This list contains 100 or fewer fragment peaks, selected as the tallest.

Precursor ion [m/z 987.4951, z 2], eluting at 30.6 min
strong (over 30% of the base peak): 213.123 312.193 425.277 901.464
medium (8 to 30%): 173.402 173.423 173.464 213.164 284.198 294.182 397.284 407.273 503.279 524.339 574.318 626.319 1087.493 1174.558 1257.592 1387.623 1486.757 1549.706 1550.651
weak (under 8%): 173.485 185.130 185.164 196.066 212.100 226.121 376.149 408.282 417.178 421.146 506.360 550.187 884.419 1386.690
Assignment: [+42.0106]-LGVIVEM[+15.9949]SGEPTEANLEK
Reliability: uncertain, 40%
Lower-ranked matches: another sequence or form [uncertain, 60%]
Ions assigned:
a2 185.13
b2 213.12
a3 284.20
b3-H2O 294.18
b3 312.19
a4 397.28
b4-H2O 407.27
b4 425.28
y4 503.28
b5 524.34
y5 574.32
y8-NH3 884.42
y8 901.46
y11 1174.56
y12-CH4SO 1257.59
y14 1549.71

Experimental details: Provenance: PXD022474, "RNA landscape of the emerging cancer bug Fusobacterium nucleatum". Source species: Fusobacterium nucleatum subsp. nucleatum ATCC 23726. Sample conditions: strain: ATCC 23726. Peptides were produced with trypsin as the protease. Setup: Orbitrap Fusion, HCD.